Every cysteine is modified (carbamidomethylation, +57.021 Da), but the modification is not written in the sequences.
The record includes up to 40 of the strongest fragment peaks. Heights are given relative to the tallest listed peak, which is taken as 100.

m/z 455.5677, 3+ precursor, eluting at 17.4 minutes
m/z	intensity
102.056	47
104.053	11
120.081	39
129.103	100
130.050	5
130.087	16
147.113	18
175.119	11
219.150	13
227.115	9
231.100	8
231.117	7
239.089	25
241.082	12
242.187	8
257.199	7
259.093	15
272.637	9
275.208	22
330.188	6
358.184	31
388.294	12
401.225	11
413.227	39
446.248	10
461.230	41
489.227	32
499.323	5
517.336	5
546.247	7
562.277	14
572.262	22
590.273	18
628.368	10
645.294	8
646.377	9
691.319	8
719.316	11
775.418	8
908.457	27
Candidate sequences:
- SRGGMTEEEIKK | 99%
Modifications: none
Elemental formula: C55H97N17O21S
Error: +3.4 ppm
Intensity explained: 64%
Cleavages seen: 8 of 11
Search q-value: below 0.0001
Source protein: Lipoprotein (TPHV1_20209, A0A0B7GVU3)
Labelled peaks:
147.113: y1+
275.208: y2+
388.294: y3+
517.336: y4+
646.377: y5+
775.418: y6+
358.184: b4+
489.227: b5+
590.273: b6+
719.316: b7+
129.103: y1-H2O+
130.087: y1-NH3+
257.199: y2-H2O+
499.323: y4-H2O+
628.368: y5-H2O+
227.115: b2-NH3+
572.262: b6-H2O+
330.188: a4+
461.230: a5+
562.277: a6+
691.319: a7+
102.056: imm. E
104.053: imm. M

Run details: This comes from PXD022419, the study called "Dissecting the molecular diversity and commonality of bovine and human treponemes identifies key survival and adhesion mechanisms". Conditions of this sample: material: cell pellet. Protein cleavage by trypsin. MS instrument: Q Exactive.